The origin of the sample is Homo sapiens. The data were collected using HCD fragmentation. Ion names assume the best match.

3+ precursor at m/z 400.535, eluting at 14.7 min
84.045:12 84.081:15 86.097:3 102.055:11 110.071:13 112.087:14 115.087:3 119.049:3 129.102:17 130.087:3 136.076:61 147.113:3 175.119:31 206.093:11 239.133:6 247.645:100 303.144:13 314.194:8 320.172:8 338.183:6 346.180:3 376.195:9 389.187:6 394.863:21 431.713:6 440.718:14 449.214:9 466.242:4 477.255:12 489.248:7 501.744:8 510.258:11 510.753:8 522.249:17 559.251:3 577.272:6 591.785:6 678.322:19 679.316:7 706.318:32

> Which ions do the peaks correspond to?
y(1) at 175.119 | y(2) at 338.183 | y(3)²⁺ at 247.645 | y(5)²⁺ at 376.195 | y(6)²⁺ at 440.718 | y(7)²⁺ at 522.249 | b(2) at 320.172 | b(3) at 449.214 | b(4) at 577.272 | b(5) at 706.318 | b(6)²⁺ at 431.713 | y(3)-NH3 at 477.255 | y(3)-NH3²⁺ at 239.133 | b(2)-NH3 at 303.144 | a(5) at 678.322 | p-NH3³⁺ at 394.863 | imm. E-H2O at 84.045 | imm. E at 102.055 | imm. R-NH3 at 112.087 | imm. Y at 136.076

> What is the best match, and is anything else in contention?
RYEQERYR (prob. 85%); YREQEYRR (prob. 10%)

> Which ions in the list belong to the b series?
b2, b3, b4, b5 and b6.